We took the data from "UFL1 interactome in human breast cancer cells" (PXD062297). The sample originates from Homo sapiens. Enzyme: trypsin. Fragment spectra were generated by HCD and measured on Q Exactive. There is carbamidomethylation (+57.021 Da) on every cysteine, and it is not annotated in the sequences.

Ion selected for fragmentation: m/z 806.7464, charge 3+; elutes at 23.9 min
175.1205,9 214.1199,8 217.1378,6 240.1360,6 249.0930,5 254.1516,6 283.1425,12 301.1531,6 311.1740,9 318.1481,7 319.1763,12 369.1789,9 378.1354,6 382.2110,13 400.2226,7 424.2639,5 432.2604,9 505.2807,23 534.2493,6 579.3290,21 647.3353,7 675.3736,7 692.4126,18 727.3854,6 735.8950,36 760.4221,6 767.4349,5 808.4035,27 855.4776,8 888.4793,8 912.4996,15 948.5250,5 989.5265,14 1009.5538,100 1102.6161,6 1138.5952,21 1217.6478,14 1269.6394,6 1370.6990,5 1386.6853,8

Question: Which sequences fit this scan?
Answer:
#1 AAASVLTTSM[+15.9949]VTMEPGYLFLGSR (highly likely)
#2 AAASVLTTSMVTM[+15.9949]EPGYLFLGSR (less likely)
The site of the modification is ambiguous.

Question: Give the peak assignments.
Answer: 175.12 y1 | 319.18 y3 | 432.26 y4 | 579.33 y5 | 692.41 y6 | 855.48 y7 | 912.50 y8 | 1009.55 y9 | 505.28 y9²⁺ | 1138.60 y10 | 1269.64 y11 | 1370.70 y12 | 214.12 b3 | 301.15 b4 | 400.22 b5 | 283.14 b4-H2O | 382.21 b5-H2O | 318.15 int. PGY

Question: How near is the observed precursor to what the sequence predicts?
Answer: The deviation from the calculated m/z of 806.7396 is +8.4 ppm.

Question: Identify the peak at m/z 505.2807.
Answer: m/z 505.2807 corresponds to y9²⁺, i.e. the last 9 residues (PGYLFLGSR), charge 2+.

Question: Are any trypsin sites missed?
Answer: No, none.